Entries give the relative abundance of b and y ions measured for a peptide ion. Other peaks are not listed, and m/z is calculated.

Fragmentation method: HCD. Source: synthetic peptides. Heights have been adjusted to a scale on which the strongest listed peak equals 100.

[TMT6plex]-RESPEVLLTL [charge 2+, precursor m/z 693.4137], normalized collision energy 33
520.8005 <100> (b_7^2)
577.3425 <91> (b_8^2)
627.8664 <43> (b_9^2)
464.2585 <30> (b_6^2)
233.1496 <28> (y_2)
1040.5938 <18> (b_7)
414.7243 <15> (b_5^2)
1153.6779 <12> (b_8)
927.5097 <11> (b_6)
828.4413 <6> (b_5)
132.1019 <2> (y_1)
346.2336 <2> (y_3)
515.3139 <2> (b_2)
602.3459 <2> (b_3)
386.2713 <1> (b_1)

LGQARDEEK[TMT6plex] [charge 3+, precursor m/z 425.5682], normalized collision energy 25
581.3067 <100> (y_8^2)
552.7960 <30> (y_7^2)
488.7667 <19> (y_6^2)
171.1128 <6> (b_2)
376.2757 <6> (y_1)
453.2481 <3> (y_5^2)
505.3183 <3> (y_2)
299.1714 <1> (b_3)

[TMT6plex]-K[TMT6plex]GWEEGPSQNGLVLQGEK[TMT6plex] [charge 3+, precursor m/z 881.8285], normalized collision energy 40
562.3398 <100> (y_3)
376.2757 <76> (y_1)
803.4824 <63> (y_5)
573.3214 <51> (b_6^2)
690.3984 <48> (y_4)
544.8107 <44> (b_5^2)
480.2894 <37> (b_4^2)
814.9253 <37> (b_11^2)
587.4281 <32> (b_1)
786.4146 <31> (b_10^2)
665.3638 <28> (b_8^2)
729.3931 <28> (b_9^2)
902.5508 <25> (y_6)
959.5715 <25> (b_4)
505.3183 <21> (y_2)
1088.6140 <21> (b_5)
1145.6355 <20> (b_6)
621.8478 <17> (b_7^2)
830.5289 <16> (b_3)
644.4496 <14> (b_2)
415.7681 <13> (b_3^2)
322.7284 <8> (b_2^2)
1072.6564 <7> (y_8)
294.2177 <4> (b_1^2)
871.4673 <4> (b_12^2)
1015.6349 <4> (y_7)
1186.6993 <3> (y_9)
1329.7203 <3> (b_8)
1571.8218 <1> (b_10)

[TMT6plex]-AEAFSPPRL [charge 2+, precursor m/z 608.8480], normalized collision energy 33
735.3875 <100> (b_5)
543.3007 <59> (b_8^2)
648.3555 <47> (b_4)
430.2499 <41> (b_2)
301.2073 <35> (b_1)
787.4461 <35> (y_7)
482.3085 <29> (y_4)
501.2870 <29> (b_3)
916.4887 <24> (y_8)
569.3406 <18> (y_5)
716.4090 <18> (y_6)